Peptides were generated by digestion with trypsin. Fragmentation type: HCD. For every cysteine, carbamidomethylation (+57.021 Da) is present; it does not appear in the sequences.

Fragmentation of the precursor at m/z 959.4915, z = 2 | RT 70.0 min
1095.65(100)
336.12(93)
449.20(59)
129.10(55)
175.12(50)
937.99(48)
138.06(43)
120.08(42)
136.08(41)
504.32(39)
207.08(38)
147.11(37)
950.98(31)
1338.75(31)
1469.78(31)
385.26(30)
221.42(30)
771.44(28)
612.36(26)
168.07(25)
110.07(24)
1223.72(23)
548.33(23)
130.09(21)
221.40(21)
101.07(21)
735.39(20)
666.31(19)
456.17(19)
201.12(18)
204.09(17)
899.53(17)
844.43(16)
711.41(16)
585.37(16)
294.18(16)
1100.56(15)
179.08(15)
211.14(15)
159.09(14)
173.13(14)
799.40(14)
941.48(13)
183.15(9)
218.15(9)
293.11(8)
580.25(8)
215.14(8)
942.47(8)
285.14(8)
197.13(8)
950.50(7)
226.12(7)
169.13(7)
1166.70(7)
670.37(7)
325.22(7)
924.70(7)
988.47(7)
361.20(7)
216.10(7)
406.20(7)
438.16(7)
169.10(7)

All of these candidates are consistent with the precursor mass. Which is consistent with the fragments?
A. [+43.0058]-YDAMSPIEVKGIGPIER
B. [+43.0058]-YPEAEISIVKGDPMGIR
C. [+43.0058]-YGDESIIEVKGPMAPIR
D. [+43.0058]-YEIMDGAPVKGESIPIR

Candidate D, [+43.0058]-YEIMDGAPVKGESIPIR. Matched ions (b and y): 2 for A, 2 for B, 3 for C and 17 for D.

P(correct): 99%
What each peak is:
- y10, 1095.65
- b2, 336.12
- b3, 449.20
- y1, 175.12
- imm Y, 136.08
- b1, 207.08
- parent-NH3^2+, 950.98
- y13, 1338.75
- y14, 1469.78
- y3, 385.26
- y7, 771.44
- y12^2+, 612.36
- y12, 1223.72
- y10^2+, 548.33
- y14^2+, 735.39
- internal SI, 201.12
- y8, 899.53
- y5, 585.37
- a1, 179.08
- internal IP, 211.14
- internal SI-CO, 173.13
- internal IP-CO, 183.15
- b4, 580.25
- internal PV, 197.13
- internal GAP, 226.12
- internal PV-CO, 169.13
- y11, 1166.70
- internal PVK, 325.22
- internal AP, 169.10